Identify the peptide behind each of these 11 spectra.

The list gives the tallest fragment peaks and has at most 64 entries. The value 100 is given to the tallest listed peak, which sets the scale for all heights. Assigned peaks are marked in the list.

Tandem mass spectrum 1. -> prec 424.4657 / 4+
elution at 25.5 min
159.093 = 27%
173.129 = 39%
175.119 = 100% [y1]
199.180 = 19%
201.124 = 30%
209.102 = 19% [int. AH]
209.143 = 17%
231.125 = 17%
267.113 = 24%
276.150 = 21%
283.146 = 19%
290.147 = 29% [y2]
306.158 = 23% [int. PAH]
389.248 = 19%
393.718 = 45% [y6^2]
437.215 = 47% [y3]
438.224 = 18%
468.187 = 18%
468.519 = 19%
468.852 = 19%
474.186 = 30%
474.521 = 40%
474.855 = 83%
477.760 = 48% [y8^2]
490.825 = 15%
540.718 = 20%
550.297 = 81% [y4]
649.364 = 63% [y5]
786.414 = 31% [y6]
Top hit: KHETMNPAHVLFDR (0.99)
Calculated mass: 1693.8359 Da | Error: -1.3 ppm | Cleavages seen: 7 of 13 | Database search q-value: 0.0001

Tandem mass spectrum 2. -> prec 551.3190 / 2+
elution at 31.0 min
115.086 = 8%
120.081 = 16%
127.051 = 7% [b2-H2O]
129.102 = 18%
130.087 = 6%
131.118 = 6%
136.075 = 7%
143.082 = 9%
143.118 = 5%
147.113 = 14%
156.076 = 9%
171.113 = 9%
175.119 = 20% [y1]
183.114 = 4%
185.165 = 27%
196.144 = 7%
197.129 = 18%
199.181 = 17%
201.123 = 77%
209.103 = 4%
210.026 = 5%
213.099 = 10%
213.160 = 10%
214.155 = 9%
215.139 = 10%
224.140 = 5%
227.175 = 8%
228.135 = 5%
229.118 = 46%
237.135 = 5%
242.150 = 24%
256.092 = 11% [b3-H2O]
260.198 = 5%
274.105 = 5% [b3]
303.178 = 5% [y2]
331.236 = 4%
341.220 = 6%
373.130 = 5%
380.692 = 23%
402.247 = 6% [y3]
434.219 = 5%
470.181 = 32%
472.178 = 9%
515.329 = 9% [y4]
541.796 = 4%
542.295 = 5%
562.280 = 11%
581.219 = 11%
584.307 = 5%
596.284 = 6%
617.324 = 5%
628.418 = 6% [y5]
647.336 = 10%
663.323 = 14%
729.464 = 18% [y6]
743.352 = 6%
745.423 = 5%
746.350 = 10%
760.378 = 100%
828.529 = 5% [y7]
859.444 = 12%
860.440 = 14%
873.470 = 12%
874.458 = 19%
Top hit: GSEVTLLVQR (0.90)
Calculated mass: 1100.6190 Da | Error: +4.1 ppm | Cleavages seen: 7 of 9 | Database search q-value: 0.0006

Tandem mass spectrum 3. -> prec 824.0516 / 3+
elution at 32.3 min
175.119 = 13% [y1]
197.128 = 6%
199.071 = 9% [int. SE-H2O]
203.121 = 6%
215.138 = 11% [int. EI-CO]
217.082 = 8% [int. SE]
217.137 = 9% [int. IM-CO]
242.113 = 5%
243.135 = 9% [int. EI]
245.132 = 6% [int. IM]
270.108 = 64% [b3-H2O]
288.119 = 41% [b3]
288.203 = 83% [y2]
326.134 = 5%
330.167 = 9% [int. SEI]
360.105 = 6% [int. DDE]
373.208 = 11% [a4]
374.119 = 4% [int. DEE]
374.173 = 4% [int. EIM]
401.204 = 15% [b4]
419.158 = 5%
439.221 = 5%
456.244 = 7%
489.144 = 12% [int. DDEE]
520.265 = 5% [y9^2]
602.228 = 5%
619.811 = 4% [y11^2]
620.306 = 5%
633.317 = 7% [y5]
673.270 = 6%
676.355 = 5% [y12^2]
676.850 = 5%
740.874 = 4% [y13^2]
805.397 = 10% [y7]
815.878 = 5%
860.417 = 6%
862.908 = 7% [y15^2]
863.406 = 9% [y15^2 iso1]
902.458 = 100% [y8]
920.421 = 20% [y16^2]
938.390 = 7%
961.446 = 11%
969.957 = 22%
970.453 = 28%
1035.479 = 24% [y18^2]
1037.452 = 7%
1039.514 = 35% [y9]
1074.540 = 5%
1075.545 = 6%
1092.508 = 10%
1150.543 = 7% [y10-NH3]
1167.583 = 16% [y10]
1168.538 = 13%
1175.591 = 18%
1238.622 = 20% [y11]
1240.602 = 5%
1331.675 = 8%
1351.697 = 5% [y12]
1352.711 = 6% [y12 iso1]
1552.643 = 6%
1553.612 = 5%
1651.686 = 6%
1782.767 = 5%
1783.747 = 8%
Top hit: ASEIMVDDEELAQHPATTEDIR (0.99)
Calculated mass: 2469.1329 Da | Error: +0.0 ppm | Cleavages seen: 14 of 21 | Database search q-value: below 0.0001

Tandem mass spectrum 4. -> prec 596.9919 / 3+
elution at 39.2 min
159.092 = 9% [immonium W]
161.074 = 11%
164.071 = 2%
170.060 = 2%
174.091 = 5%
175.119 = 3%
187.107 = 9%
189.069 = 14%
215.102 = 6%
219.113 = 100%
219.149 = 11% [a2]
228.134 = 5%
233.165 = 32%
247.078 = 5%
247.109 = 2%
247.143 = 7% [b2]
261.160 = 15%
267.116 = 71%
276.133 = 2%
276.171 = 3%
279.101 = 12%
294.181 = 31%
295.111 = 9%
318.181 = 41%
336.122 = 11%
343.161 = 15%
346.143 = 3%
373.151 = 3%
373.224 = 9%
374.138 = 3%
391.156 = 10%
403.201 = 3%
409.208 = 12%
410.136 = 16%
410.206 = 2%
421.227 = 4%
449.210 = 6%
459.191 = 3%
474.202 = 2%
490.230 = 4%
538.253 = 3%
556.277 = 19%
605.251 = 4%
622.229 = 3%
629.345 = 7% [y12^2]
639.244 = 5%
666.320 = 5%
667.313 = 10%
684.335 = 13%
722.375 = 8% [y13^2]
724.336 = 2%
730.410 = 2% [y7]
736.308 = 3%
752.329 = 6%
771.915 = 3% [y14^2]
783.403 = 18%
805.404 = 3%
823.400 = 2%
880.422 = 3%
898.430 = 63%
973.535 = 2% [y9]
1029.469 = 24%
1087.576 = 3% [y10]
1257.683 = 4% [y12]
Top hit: VFVWGLNDKDQLGGLK (0.90)
Calculated mass: 1787.9570 Da | Error: -1.8 ppm | Cleavages seen: 6 of 15 | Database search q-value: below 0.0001

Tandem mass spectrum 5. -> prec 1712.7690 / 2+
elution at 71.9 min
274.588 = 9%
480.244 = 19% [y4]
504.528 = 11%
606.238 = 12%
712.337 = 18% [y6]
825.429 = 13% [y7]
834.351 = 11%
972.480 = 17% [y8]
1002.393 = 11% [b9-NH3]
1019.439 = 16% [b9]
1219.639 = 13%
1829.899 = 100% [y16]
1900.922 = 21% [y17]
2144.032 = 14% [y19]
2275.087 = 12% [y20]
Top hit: NPTDEYLDAMMNEAPGPINFTMFLTMFGEK (0.90)
Calculated mass: 3423.5172 Da | Error: +1.8 ppm | Cleavages seen: 9 of 29 | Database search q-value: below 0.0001

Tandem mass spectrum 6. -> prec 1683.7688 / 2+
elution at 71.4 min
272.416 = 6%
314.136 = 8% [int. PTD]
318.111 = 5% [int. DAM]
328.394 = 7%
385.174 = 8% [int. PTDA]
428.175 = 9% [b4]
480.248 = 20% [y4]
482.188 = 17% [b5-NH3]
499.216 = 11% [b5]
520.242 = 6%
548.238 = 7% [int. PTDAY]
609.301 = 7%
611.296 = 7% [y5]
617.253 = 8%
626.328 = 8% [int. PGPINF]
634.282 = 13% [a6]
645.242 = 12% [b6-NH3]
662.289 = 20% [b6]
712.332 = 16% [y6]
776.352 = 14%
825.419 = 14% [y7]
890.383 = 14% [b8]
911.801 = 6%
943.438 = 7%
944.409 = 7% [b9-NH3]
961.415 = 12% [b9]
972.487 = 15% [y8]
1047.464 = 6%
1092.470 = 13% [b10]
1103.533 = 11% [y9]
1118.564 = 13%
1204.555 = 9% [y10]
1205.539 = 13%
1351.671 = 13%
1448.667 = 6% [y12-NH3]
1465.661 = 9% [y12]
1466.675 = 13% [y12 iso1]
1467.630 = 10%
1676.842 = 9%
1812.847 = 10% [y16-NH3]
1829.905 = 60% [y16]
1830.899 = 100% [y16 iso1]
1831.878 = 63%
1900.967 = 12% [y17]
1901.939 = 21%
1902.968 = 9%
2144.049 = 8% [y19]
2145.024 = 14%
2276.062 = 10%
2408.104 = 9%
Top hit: NPTDAYLDAMMNEAPGPINFTMFLTMFGEK (0.99)
Calculated mass: 3365.5117 Da | Error: +3.4 ppm | Cleavages seen: 17 of 29 | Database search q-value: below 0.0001

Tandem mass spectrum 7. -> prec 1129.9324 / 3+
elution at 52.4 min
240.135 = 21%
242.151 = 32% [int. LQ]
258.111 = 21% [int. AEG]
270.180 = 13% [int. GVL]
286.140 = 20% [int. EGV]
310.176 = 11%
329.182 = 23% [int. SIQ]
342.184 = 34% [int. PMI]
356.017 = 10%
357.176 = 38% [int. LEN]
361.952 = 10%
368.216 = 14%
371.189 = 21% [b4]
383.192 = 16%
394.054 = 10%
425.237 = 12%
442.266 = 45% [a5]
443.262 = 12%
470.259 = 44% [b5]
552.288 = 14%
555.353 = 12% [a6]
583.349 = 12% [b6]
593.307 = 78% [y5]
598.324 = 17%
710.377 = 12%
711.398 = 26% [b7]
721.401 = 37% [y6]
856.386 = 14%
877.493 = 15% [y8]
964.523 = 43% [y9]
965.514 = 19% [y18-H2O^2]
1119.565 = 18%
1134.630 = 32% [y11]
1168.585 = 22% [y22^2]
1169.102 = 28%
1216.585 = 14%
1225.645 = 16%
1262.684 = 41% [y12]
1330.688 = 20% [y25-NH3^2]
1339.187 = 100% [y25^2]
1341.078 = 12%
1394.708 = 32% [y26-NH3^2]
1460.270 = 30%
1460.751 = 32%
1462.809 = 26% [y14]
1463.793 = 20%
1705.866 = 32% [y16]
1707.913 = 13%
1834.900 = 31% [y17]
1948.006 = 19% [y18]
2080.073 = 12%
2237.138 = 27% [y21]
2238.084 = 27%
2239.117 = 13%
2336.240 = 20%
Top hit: IAEGVLQPMIVSAMLENESIQGLSGVKPTGYR (0.99)
Calculated mass: 3386.7578 Da | Error: +5.2 ppm | Cleavages seen: 16 of 31 | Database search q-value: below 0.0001

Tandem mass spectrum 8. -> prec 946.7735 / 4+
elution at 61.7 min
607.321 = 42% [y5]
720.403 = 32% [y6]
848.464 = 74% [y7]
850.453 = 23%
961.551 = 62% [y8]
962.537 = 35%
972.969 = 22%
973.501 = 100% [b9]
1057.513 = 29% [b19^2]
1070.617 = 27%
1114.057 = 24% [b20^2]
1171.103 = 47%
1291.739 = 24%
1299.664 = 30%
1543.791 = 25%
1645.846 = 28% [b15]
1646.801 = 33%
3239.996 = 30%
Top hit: GSRPLLSFDPAFDELPHYALLKELLIQIFSTPR (0.90)
Calculated mass: 3783.0400 Da | Error: +6.6 ppm | Cleavages seen: 8 of 32 | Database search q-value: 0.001

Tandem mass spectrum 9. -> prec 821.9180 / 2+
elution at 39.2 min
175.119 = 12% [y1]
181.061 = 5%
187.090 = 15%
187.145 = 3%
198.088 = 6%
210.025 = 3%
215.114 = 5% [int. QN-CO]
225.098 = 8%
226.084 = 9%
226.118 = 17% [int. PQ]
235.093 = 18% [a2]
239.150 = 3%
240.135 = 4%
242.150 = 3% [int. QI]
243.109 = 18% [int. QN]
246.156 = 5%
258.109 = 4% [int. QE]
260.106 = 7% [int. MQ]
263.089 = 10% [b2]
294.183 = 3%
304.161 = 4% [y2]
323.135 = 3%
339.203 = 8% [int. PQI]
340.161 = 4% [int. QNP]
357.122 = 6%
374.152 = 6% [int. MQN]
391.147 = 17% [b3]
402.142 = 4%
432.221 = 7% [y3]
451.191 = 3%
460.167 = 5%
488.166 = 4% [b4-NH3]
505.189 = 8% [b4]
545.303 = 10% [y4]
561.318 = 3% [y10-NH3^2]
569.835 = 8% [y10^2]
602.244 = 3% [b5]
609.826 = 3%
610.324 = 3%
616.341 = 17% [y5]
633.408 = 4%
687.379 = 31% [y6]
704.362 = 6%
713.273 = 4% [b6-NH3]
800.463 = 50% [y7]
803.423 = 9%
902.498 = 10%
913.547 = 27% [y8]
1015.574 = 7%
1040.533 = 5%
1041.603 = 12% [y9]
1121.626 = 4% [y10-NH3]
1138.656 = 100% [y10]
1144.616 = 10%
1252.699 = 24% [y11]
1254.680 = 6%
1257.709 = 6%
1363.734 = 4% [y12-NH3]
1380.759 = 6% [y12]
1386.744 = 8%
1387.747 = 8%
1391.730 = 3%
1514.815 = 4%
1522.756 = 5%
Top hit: MMQNPQILAALQER (0.90)
Calculated mass: 1641.8331 Da | Error: -7.1 ppm | Cleavages seen: 12 of 13 | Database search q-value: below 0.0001

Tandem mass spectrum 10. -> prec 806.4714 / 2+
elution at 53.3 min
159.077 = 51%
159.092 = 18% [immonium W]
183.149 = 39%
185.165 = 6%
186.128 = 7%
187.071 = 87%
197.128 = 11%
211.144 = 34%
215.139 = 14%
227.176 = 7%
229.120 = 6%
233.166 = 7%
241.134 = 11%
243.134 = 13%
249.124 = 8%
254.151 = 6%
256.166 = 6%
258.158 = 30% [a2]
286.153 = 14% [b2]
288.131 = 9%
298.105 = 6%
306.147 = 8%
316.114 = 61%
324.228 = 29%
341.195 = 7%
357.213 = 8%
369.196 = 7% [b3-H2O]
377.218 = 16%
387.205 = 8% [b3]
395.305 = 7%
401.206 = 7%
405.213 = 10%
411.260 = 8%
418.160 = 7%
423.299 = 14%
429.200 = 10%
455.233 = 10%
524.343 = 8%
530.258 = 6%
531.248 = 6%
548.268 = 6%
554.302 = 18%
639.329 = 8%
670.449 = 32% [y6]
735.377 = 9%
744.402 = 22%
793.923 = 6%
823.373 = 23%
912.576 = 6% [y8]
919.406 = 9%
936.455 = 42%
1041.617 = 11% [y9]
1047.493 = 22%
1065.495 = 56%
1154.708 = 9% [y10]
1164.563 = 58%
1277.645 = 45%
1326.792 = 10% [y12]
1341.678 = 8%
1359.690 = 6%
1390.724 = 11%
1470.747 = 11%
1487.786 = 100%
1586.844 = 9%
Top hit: WVTALEEIPSLIIK (0.90)
Calculated mass: 1610.9283 Da | Error: -0.1 ppm | Cleavages seen: 6 of 13 | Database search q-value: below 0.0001

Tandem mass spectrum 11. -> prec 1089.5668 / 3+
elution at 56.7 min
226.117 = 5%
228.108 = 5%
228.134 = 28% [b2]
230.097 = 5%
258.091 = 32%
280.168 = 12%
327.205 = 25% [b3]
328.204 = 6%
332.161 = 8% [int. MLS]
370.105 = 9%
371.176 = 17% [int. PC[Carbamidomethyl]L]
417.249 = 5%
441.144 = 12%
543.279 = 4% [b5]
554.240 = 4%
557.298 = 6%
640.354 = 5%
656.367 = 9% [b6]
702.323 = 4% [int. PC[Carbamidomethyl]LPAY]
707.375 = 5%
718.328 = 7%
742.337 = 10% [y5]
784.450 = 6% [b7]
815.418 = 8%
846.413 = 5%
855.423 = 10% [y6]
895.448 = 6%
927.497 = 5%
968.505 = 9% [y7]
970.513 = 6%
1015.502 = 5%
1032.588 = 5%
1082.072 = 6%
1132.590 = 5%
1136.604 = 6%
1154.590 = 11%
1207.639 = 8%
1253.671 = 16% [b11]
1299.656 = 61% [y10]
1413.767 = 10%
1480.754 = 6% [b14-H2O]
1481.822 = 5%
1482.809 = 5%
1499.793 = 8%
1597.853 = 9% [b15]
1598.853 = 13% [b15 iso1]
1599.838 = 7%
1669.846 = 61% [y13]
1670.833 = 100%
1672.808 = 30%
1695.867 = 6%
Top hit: NLVTDLKPQMLSGTVPC[Carbamidomethyl]LPAYILYMC[Carbamidomethyl]IR (0.90)
Calculated mass: 3265.6735 Da | Error: +1.5 ppm | Cleavages seen: 11 of 27 | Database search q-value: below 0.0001

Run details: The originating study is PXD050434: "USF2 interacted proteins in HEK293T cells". Organism of origin: Homo sapiens. Sample conditions: strain: HEK293T; material: cells; genotype: overexpression of GFP-USF2; treatment: GFP-Trap pull-down (bait GFP-USF2); extract: GFP-Trap eluate. The enzyme used for digestion was trypsin. Fragmentation was carried out by HCD, with Orbitrap Exploris 240 as the instrument.